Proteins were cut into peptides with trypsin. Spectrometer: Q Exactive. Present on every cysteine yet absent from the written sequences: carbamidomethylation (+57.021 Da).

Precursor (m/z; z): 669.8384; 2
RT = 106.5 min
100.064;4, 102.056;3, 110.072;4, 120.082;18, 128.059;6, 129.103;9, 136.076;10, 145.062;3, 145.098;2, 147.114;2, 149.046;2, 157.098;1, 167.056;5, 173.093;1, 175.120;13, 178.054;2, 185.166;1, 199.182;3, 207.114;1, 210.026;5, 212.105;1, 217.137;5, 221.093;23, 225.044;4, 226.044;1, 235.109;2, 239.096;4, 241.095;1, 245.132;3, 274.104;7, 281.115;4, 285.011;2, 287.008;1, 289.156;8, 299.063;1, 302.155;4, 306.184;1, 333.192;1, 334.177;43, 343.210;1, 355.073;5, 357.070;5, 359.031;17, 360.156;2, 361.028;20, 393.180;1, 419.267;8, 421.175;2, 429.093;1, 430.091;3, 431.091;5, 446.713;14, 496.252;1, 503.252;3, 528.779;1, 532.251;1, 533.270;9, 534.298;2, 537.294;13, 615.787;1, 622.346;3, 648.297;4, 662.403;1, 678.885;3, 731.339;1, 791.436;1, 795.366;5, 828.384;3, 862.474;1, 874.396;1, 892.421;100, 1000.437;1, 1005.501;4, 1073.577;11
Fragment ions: 175.120 [y(1)] | 533.270 [y(5)] | 648.297 [y(6)] | 795.366 [y(7)] | 892.421 [y(8)] | 446.713 [y(8)++] | 1005.501 [y(9)] | 503.252 [y(9)++] | 221.093 [b(2)] | 334.177 [b(3)] | 306.184 [a(3)] | 145.098 [int. TA-CO] | 173.093 [int. TA] | 360.156 [int. PFD] | 120.082 [imm(F)] | 136.076 [imm(Y)]
Sequence: YGLIPFDTAADR, almost certain
Mass error: +0.5 ppm
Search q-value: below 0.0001
Measured neutral mass: 1337.662 Da
Residues the ladder does not order: Y1-G2, T8-D11
Likely co-fragmented peptide: SGEFVMIGLPNAEKPVYR, 3+, precursor 669.68. Ions: 145.062 [b(2)] | 274.104 [b(3)] | 421.175 [b(4)] | 662.403 [y(5)] | 1073.577 [y(9)]